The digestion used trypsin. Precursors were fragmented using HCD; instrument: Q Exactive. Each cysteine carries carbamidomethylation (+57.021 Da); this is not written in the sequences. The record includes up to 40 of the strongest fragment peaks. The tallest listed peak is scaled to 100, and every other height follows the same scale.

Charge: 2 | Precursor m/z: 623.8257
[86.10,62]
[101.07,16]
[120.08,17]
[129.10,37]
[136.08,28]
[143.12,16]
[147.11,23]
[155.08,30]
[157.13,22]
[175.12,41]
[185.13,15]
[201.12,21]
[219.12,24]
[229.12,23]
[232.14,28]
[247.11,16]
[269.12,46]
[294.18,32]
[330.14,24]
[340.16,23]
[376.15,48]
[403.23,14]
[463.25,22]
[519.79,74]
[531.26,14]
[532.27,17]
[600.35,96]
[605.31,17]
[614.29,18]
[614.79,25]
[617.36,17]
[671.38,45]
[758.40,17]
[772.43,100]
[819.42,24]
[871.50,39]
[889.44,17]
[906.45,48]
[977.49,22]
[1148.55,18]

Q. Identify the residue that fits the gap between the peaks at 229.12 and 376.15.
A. Between the peaks lies a gap of 147.03, matching methionine (M) with oxidation, for which the residue mass is 147.04.

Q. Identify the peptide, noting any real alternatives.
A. VEM[Oxidation]VTAPAASVR - very high

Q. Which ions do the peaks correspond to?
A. y1 = 175.12, y6 = 600.35, y7 = 671.38, y8 = 772.43, y9 = 871.50, b2 = 229.12, b3 = 376.15, a2 = 201.12

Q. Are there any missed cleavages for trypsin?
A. No missed sites.

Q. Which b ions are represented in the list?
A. b2 and b3.